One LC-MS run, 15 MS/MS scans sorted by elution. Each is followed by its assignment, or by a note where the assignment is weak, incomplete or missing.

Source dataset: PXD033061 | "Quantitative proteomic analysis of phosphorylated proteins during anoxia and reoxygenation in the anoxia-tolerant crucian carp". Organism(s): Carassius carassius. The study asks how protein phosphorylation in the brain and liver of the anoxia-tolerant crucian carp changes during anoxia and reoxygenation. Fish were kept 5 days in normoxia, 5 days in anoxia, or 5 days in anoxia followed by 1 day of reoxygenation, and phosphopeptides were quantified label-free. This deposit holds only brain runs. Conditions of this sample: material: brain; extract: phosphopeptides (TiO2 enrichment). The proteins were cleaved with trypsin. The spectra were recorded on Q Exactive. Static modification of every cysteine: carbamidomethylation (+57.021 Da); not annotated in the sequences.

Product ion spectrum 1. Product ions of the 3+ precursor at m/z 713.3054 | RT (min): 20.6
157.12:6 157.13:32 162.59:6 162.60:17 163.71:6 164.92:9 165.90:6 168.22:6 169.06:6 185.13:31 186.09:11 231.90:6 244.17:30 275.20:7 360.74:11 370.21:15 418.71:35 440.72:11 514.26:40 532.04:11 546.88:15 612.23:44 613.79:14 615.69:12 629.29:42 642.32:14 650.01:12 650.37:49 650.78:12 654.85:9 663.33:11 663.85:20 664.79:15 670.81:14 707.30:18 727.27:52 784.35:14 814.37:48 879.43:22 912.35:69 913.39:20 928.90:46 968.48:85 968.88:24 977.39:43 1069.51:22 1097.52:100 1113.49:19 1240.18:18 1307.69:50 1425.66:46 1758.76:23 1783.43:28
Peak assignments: 157.13 a2, 185.13 b2, 186.09 GQ internal, 244.17 y2, 370.21 y4-H3PO4, 514.26 y6-H3PO4, 612.23 y6, 613.79 b12++, 629.29 y7-H3PO4, 707.30 precursor-H2O+++, 727.27 y7, 814.37 y9-H3PO4, 879.43 b9-H2O, 912.35 y9, 968.48 b10, 968.88 y19-NH3++, 977.39 y19++, 1097.52 b11
Top hit: LAAGRPDESAEEGQDGSGS(ph)PK
Reliability: probable
Precursor error: -0.8 ppm

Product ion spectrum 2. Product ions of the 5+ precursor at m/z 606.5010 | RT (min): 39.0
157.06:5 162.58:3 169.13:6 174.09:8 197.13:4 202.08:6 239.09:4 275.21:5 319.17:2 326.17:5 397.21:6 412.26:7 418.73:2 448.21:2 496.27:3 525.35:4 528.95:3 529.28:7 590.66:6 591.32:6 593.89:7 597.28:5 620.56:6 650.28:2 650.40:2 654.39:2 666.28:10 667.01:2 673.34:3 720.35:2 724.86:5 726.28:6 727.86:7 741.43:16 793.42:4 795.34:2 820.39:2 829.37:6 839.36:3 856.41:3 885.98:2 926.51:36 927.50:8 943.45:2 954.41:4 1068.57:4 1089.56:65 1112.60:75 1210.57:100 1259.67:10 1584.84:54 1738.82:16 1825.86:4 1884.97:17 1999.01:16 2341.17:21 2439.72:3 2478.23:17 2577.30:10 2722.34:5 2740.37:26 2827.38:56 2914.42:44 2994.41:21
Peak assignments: 169.13 PV-CO internal, 174.09 a2, 197.13 PV internal, 202.08 b2, 275.21 y2, 326.17 PVE internal, 397.21 PVEA internal, 412.26 y3, 496.27 PVEAV internal, 525.35 y4, 528.95 y14+++, 590.66 y16+++, 654.39 y5, 667.01 y18+++, 741.43 y6, 926.51 y8, 1089.56 y9, 1259.67 y11, 1584.84 y14, 1884.97 y17, 1999.01 y18, 2341.17 y22, 2478.23 y23, 2577.30 y24, 2722.34 y25-H2O, 2740.37 y25, 2827.38 y26, 2914.42 y27
Top hit: NSSYVHGGLDNN(deam)GKPVEAVYGQSEIHKK
Reliability: possible
Close rivals: NSSYVHGGLDN(deam)NGKPVEAVYGQSEIHKK [unlikely]
Positional isomers that this scan does not fully resolve.

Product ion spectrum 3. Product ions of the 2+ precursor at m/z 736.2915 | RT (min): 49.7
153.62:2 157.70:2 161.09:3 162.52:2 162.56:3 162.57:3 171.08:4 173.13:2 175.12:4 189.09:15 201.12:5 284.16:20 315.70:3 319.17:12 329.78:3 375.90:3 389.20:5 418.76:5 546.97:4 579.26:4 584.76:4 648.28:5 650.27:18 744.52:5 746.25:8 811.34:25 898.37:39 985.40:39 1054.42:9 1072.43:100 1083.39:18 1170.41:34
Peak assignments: 161.09 a2, 171.08 b2-H2O, 173.13 SL-CO internal, 175.12 y1, 189.09 b2, 201.12 SL internal, 284.16 b3-H2O, 319.17 y3, 389.20 b4, 579.26 y5, 648.28 y6-H3PO4, 746.25 y6, 811.34 y7-H3PO4, 898.37 y8-H3PO4, 985.40 y9-H3PO4, 1072.43 y10-H3PO4, 1083.39 y9, 1170.41 y10
Top hit: TSLSSSYS(ph)MEGSR
Reliability: confident
Precursor error: -0.9 ppm

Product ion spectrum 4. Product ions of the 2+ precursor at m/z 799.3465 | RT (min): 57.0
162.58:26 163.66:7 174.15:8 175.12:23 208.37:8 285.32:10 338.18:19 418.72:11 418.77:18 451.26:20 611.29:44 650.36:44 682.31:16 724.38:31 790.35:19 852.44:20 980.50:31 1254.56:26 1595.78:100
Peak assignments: 175.12 y1, 338.18 y2, 451.26 y3, 611.29 y4, 724.38 y5, 852.44 y6, 980.50 y7, 1254.56 y10
Top hit: NNN(deam)GGCQQLCLYR
Reliability: unlikely
Close rivals: N(deam)NNGGCQQLCLYR [unlikely]; NN(deam)NGGCQQLCLYR [unlikely]

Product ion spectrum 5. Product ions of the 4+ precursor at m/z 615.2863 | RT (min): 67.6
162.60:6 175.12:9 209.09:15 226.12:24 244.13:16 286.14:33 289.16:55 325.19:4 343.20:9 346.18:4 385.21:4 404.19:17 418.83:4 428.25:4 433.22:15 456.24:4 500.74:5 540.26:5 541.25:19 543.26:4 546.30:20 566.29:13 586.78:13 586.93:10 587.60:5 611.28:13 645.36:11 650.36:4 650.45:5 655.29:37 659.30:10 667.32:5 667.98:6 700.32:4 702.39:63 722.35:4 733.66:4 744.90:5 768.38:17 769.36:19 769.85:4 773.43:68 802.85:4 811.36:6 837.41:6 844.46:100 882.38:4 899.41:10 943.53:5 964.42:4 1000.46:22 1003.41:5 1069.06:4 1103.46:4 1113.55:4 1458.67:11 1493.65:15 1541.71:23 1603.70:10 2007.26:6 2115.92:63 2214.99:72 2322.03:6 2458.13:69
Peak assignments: 175.12 y1, 226.12 b2-H2O, 244.13 b2, 289.16 y2, 325.19 b3-H2O, 343.20 b3, 346.18 ITM internal, 404.19 y3, 500.74 y8++, 541.25 y4, 586.93 y14+++, 655.29 y5, 667.32 y11++, 768.38 y6, 802.85 y13-NH3++, 811.36 y13++, 837.41 b7, 882.38 y7-NH3, 899.41 y7, 1000.46 y8, 1113.55 y9, 1458.67 b12, 1493.65 y12, 1541.71 b13-H2O, 1603.70 y13-H2O, 2115.92 y17, 2214.99 y18, 2458.13 precursor
Top hit: DKVDLEHQCGYITMLNHN(deam)NR
Reliability: confident
Precursor error: -0.2 ppm

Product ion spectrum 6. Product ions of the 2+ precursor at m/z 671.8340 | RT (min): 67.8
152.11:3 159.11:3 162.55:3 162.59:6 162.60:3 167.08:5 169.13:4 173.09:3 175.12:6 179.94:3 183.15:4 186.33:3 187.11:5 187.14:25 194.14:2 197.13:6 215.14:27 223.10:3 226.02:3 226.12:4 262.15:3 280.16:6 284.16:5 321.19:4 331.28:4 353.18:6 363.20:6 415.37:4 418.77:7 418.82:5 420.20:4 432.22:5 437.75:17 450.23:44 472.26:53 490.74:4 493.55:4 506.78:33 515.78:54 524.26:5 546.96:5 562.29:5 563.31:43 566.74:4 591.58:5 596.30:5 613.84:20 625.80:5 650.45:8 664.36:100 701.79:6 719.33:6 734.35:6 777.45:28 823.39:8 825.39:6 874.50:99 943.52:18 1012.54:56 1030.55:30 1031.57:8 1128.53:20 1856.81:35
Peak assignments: 175.12 y1, 187.14 a2, 197.13 b2-H2O, 215.14 b2, 262.15 y2, 284.16 b3-H2O, 363.20 y3, 432.22 y4-H2O, 437.75 y8++, 450.23 y4, 472.26 y9-H3PO4++, 515.78 y10-H3PO4++, 563.31 y5, 664.36 y6, 777.45 y7, 874.50 y8, 943.52 y9-H3PO4, 1030.55 y10-H3PO4, 1128.53 y10
Top hit: LTSS(ph)PITLSTSR
Reliability: confident
Precursor error: -0.5 ppm

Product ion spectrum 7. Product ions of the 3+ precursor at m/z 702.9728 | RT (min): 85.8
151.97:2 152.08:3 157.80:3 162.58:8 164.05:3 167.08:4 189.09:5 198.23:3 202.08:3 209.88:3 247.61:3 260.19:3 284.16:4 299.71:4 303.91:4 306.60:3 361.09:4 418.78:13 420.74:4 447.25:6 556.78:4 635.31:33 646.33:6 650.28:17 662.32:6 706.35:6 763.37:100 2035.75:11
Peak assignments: 189.09 b2, 284.16 b3-H2O, 447.25 y4, 635.31 y6, 706.35 y7, 763.37 y8
Top hit: TSLN(deam)GY(ph)SPTENVGAGMTQAK
Reliability: likely
Close rivals: TSLNGY(ph)SPTEN(deam)VGAGMTQAK [unlikely]

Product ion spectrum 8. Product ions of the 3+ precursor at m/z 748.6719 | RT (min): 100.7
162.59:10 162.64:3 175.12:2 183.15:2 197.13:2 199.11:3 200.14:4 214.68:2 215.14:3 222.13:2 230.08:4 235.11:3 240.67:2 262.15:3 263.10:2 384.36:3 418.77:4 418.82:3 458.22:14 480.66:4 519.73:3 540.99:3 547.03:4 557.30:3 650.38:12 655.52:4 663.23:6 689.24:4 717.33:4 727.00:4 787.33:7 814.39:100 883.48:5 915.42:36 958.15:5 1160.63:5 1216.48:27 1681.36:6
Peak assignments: 175.12 y1, 197.13 IT-H2O internal, 199.11 TP internal, 215.14 IT internal, 230.08 DN internal, 235.11 a2, 262.15 y2, 263.10 b2, 458.22 y7++, 717.33 y5, 787.33 b8, 814.39 y6, 915.42 y7, 1216.48 b12
Top hit: DFGSGSHVADNEITPY(ph)LVSR
Reliability: probable
Precursor error: +1.9 ppm

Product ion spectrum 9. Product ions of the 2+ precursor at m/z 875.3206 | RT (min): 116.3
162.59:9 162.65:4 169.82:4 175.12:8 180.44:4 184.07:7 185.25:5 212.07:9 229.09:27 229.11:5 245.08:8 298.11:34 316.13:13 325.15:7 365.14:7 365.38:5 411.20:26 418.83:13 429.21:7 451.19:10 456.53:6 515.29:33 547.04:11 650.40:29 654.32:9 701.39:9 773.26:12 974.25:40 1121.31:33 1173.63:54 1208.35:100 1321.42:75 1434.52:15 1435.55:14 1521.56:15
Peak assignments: 212.07 b2-NH3, 229.09 b2, 245.08 y2-H2O, 298.11 b3-H2O, 316.13 b3, 411.20 b4-H2O, 429.21 b4, 974.25 y9, 1121.31 y10, 1208.35 y11, 1321.42 y12, 1434.52 y13, 1521.56 y14
Top hit: NNSLLSFGGDDDDDED plus a sodium ion in place of a proton (+21.982 Da), site not determined
Reliability: possible

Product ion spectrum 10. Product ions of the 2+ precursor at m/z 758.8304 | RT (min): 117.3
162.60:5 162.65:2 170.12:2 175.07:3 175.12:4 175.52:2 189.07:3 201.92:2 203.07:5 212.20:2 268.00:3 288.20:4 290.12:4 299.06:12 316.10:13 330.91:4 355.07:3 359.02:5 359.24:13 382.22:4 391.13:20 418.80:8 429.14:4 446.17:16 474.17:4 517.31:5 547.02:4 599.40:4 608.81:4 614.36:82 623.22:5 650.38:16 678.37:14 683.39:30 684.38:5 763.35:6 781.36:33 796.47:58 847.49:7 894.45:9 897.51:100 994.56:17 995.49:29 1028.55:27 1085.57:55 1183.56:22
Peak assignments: 175.07 a2, 175.12 y1, 189.07 MG internal, 203.07 b2, 288.20 y2, 290.12 GMT internal, 316.10 b3-H2O, 359.24 y3, 391.13 b4, 517.31 y5, 608.81 y12-H3PO4++, 614.36 y6, 623.22 b6, 683.39 y7-H3PO4, 763.35 y7-H2O, 781.36 y7, 796.47 y8-H3PO4, 894.45 y8, 897.51 y9-H3PO4, 995.49 y9, 1028.55 y10-H3PO4, 1085.57 y11-H3PO4, 1183.56 y11
Top hit: DSMGMTLS(ph)PSAALR
Reliability: confident
Precursor error: -0.0 ppm

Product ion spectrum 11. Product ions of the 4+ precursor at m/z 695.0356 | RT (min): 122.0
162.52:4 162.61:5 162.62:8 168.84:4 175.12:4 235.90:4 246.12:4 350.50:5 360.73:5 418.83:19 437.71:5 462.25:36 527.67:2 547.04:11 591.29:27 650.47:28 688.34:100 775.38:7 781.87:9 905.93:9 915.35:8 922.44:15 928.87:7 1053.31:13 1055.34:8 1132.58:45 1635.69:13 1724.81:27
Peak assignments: 175.12 y1, 462.25 y3, 591.29 y4, 688.34 y5, 775.38 y6, 922.44 y7, 1053.31 b8, 1132.58 y9, 1724.81 y13
Top hit: DPYHS(ph)DEEYYEHPLFSPEWTR
Reliability: likely
Close rivals: DPY(ph)HSDEEYYEHPLFSPEWTR [unlikely]
Positional isomers that this scan does not fully resolve.

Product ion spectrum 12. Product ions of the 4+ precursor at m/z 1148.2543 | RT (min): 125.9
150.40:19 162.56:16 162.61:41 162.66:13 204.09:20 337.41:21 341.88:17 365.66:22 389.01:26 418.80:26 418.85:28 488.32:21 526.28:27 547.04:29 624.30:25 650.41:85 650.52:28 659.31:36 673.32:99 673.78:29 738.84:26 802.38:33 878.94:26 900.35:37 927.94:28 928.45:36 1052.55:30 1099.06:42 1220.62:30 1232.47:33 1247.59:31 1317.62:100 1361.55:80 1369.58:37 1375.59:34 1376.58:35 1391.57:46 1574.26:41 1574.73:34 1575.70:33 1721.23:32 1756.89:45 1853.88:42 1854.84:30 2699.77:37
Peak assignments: 659.31 y12++, 673.32 y6, 802.38 b7-H3PO4, 878.94 y17-H3PO4++, 900.35 b7, 927.94 y17++, 1317.62 y12, 1361.55 b11, 1756.89 y17-H3PO4
Top hit: RLSDS(ph)NFM(ox)SNLPNGYMSDLQRPDPPQQSPAPVLS(ph)PGSQER via the M+1 peak
Reliability: unlikely
Close rivals: RLS(ph)DSNFM(ox)SNLPNGYMSDLQRPDPPQQSPAPVLS(ph)PGSQER via the M+1 peak [unlikely]; RLSDSNFM(ox)S(ph)NLPN(deam)GYMSDLQRPDPPQQSPAPVLS(ph)PGSQER [unlikely]

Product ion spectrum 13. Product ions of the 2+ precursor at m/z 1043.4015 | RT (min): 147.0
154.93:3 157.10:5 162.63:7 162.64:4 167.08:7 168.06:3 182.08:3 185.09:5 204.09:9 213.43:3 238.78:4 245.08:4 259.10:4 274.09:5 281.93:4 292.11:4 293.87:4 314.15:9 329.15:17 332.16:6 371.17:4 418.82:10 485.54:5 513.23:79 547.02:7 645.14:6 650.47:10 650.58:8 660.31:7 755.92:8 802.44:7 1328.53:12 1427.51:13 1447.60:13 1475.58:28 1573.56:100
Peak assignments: 157.10 PS-CO internal, 167.08 PS-H2O internal, 182.08 y1, 185.09 PS internal, 245.08 b2, 314.15 FPS-H2O internal, 329.15 y2, 332.16 FPS internal, 513.23 y4, 660.31 y5, 1328.53 b11-H3PO4, 1475.58 b12-H3PO4, 1573.56 b12
Top hit: DELDDERS(ph)QEEFPSFY
Reliability: probable
Precursor error: -0.2 ppm

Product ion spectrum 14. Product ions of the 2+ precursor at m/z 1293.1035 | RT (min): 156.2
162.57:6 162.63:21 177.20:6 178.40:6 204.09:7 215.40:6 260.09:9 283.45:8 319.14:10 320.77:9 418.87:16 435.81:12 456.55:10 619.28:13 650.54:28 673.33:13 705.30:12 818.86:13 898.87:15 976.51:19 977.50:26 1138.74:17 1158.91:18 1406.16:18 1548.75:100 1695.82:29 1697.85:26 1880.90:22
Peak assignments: 319.14 y2, 673.33 b7, 705.30 y7, 976.51 b9, 1548.75 b14, 1695.82 b15, 1880.90 b17
Top hit: SGPFGQVFRPDNFVFGQSGAGNNW
Reliability: probable
Precursor error: +1.6 ppm

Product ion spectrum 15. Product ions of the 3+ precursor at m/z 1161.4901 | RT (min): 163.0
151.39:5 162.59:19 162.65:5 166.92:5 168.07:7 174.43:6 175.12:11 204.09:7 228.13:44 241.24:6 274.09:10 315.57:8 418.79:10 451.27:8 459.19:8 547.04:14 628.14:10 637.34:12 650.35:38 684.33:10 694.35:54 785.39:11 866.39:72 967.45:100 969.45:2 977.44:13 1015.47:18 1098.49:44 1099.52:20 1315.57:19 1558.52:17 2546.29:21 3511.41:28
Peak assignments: 175.12 y1, 228.13 b2, 451.27 y3, 459.19 PETM internal, 637.34 y5, 694.35 y6, 785.39 b7, 866.39 y8, 967.45 y9, 1015.47 b9, 1098.49 y10
Top hit: LNVPETMTEVLDVS(ph)DEEGEDTMTGDGGEYLR via the M+1 peak
Reliability: possible
Close rivals: LNVPETMTEVLDVSDEEGEDT(ph)MTGDGGEYLR via the M+1 peak [unlikely]
Positional isomers that this scan does not fully resolve.